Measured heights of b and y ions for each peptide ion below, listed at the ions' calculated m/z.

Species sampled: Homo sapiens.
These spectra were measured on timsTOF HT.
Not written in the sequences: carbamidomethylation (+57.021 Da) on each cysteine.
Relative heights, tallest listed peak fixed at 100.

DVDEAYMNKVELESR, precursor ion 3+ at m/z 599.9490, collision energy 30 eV
m/z = 215.103 | intensity = 36 | id = b2
m/z = 262.151 | intensity = 18 | id = y2
m/z = 330.130 | intensity = 11 | id = b3
m/z = 391.194 | intensity = 15 | id = y3
m/z = 459.172 | intensity = 6 | id = b4
m/z = 487.767 | intensity = 10 | id = y8^2
m/z = 504.278 | intensity = 41 | id = y4
m/z = 530.209 | intensity = 22 | id = b5
m/z = 533.729 | intensity = 9 | id = b9^2
m/z = 553.287 | intensity = 59 | id = y9^2
m/z = 633.320 | intensity = 29 | id = y5
m/z = 634.819 | intensity = 57 | id = y10^2
m/z = 670.337 | intensity = 49 | id = y11^2
m/z = 693.273 | intensity = 7 | id = b6
m/z = 732.389 | intensity = 42 | id = y6
m/z = 734.859 | intensity = 32 | id = y12^2
m/z = 792.372 | intensity = 100 | id = y13^2
m/z = 860.484 | intensity = 14 | id = y7
m/z = 974.527 | intensity = 44 | id = y8
m/z = 1105.567 | intensity = 12 | id = y9
m/z = 1165.519 | intensity = 7 | id = b10
m/z = 1268.630 | intensity = 11 | id = y10

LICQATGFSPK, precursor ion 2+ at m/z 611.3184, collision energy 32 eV
m/z = 331.198 | intensity = 25 | id = y3
m/z = 515.265 | intensity = 23 | id = b4
m/z = 535.287 | intensity = 29 | id = y5
m/z = 636.335 | intensity = 75 | id = y6
m/z = 707.372 | intensity = 100 | id = y7
m/z = 835.431 | intensity = 24 | id = y8
m/z = 995.461 | intensity = 57 | id = y9

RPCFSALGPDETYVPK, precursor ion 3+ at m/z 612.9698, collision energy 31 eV
m/z = 474.737 | intensity = 100 | id = y8^2
m/z = 719.329 | intensity = 48 | id = b6
m/z = 832.413 | intensity = 47 | id = b7
m/z = 889.435 | intensity = 51 | id = b8
m/z = 1005.489 | intensity = 55 | id = y9

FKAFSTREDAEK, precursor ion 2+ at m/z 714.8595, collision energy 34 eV
m/z = 494.276 | intensity = 73 | id = b4
m/z = 935.443 | intensity = 31 | id = y8
m/z = 1082.511 | intensity = 49 | id = y9
m/z = 1082.526 | intensity = 51 | id = b9
m/z = 1153.548 | intensity = 55 | id = y10
m/z = 1153.564 | intensity = 100 | id = b10
m/z = 1282.606 | intensity = 43 | id = b11

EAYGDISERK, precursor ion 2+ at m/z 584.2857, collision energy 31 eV
m/z = 519.289 | intensity = 100 | id = y4
m/z = 536.199 | intensity = 41 | id = b5
m/z = 632.373 | intensity = 43 | id = y5
m/z = 649.283 | intensity = 30 | id = b6
m/z = 747.400 | intensity = 17 | id = y6
m/z = 804.421 | intensity = 20 | id = y7
m/z = 967.484 | intensity = 19 | id = y8

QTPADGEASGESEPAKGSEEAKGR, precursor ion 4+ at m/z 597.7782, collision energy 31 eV
m/z = 565.302 | intensity = 81 | id = y11^2
m/z = 629.823 | intensity = 62 | id = y12^2
m/z = 673.339 | intensity = 85 | id = y13^2
m/z = 699.294 | intensity = 41 | id = b7
m/z = 737.860 | intensity = 90 | id = y14^2
m/z = 770.332 | intensity = 61 | id = b8
m/z = 809.887 | intensity = 100 | id = y16^2
m/z = 833.411 | intensity = 32 | id = y8
m/z = 845.406 | intensity = 60 | id = y17^2

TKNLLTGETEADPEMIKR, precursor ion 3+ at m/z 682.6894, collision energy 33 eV
m/z = 387.221 | intensity = 16 | id = y6^2
m/z = 416.298 | intensity = 70 | id = y3
m/z = 457.277 | intensity = 40 | id = b4
m/z = 547.338 | intensity = 25 | id = y4
m/z = 570.361 | intensity = 87 | id = b5
m/z = 637.317 | intensity = 92 | id = b12^2
m/z = 671.409 | intensity = 38 | id = b6
m/z = 688.330 | intensity = 100 | id = y12^2
m/z = 738.854 | intensity = 62 | id = y13^2
m/z = 750.365 | intensity = 86 | id = b14^2
m/z = 773.434 | intensity = 22 | id = y6
m/z = 795.396 | intensity = 47 | id = y14^2
m/z = 851.938 | intensity = 66 | id = y15^2
m/z = 857.473 | intensity = 81 | id = b8
m/z = 888.461 | intensity = 36 | id = y7
m/z = 908.959 | intensity = 75 | id = y16^2
m/z = 959.498 | intensity = 27 | id = y8